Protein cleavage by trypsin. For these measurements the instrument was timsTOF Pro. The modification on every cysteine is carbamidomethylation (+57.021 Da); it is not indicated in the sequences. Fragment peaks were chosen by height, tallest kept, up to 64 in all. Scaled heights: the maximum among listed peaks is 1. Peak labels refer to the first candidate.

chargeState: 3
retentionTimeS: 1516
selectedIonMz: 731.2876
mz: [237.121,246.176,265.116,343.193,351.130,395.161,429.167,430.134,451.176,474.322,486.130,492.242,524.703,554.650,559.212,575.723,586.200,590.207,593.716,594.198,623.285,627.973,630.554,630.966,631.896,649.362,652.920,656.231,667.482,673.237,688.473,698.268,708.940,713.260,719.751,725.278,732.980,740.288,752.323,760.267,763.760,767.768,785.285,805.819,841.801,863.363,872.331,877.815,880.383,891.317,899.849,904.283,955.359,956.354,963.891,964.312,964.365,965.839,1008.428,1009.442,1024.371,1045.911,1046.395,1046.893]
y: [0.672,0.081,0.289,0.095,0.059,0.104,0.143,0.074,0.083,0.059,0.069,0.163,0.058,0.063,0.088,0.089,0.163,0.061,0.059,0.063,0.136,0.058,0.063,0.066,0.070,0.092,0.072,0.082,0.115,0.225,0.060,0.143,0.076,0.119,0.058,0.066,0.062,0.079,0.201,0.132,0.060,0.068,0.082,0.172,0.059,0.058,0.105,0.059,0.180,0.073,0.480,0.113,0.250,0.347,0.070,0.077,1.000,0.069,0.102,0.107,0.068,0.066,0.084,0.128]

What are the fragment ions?
  246.176 y2
  492.242 y4
  623.285 y5
  752.323 y6
  880.383 y7
  1008.428 y8
  740.288 y12++
  805.819 y13++
  899.849 y15++
  964.365 y16++
  1045.911 y17++
  265.116 b2
  451.176 b4
  713.260 b6
  1024.371 b9
  785.285 b13++
  343.193 y3-H2O
  863.363 y7-NH3
  575.723 y9-H2O++
  955.359 y16-H2O++
  841.801 b14-H2O++
  237.121 a2
  725.278 p-H2O+++

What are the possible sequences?
  TYEGMMHSSCQQEMMDVK, 99%

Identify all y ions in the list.
y2, y4, y5, y6, y7, y8, y12, y13, y15, y16 and y17.

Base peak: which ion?
That peak, m/z 964.365, is y16++: the last 16 residues (EGMMHSSCQQEMMDVK), charge 2+.

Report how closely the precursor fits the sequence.
The mass error is -4.7 ppm, as the calculated m/z is 731.2910.